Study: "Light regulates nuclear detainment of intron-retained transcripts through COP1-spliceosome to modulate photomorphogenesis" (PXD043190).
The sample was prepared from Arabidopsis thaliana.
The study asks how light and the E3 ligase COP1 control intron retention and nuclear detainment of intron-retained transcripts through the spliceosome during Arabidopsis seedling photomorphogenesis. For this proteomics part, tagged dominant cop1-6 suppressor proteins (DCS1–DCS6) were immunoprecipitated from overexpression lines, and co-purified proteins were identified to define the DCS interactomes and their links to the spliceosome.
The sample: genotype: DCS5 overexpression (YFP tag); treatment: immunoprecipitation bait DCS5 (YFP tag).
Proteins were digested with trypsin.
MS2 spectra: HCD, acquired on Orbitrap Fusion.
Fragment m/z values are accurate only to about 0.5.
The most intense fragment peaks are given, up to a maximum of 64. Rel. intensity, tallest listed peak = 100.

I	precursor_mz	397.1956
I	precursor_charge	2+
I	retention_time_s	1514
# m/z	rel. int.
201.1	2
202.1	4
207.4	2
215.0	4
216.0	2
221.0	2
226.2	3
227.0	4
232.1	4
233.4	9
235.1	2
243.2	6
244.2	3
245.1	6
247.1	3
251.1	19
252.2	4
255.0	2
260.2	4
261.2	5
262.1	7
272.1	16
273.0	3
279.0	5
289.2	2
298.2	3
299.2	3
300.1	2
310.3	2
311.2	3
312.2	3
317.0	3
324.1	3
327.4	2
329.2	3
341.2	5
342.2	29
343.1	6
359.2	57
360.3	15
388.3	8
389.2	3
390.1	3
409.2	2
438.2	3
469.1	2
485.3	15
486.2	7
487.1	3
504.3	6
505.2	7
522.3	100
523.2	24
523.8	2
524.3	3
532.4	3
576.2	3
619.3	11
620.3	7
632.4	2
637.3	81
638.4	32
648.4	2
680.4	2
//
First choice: SPSYSPR [80%]; else anything else [20%]
Measured neutral mass: 792.377 Da
Ions assigned:
359.2	y3
522.3	y4
619.3	b6
341.2	y3-H2O
342.2	y3-NH3
272.1	b3 or y2
388.3	parent-H2O^2
360.3	y3 13C
523.2	y4 13C